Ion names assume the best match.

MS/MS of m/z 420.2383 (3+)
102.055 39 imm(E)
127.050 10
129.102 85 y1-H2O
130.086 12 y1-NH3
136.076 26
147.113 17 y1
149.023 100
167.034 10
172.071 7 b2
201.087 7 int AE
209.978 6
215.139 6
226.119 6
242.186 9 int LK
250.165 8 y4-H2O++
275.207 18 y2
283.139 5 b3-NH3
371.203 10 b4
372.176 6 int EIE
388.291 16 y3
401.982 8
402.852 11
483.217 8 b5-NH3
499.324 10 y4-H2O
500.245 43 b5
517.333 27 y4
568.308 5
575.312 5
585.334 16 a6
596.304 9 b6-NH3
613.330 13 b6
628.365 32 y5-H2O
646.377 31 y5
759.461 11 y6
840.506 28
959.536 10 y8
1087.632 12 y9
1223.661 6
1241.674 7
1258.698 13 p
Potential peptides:
- GNKAEIEELKK - secure
Mods: none; Monoisotopic mass: 1257.6929 Da; Precursor error: +0.2 ppm; Intensity explained: 67%; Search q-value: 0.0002; Measured neutral mass: 1257.693 Da; Order not fixed by the main ion series: G1-N2

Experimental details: Species of origin: Nitrososphaera viennensis EN76. Experimental condition: strain: EN76; material: membrane fraction; medium: freshwater medium with ammonium chloride and pyruvate; setting: continuous bioreactor culture; extract: n-dodecyl-beta-D-maltoside solubilised membrane proteins, gel bands. Enzymatic digestion was performed using trypsin. Mass spectrometer used: Q Exactive HF. Processing: isotope clusters collapsed and converted to charge 1; other peaks left as measured.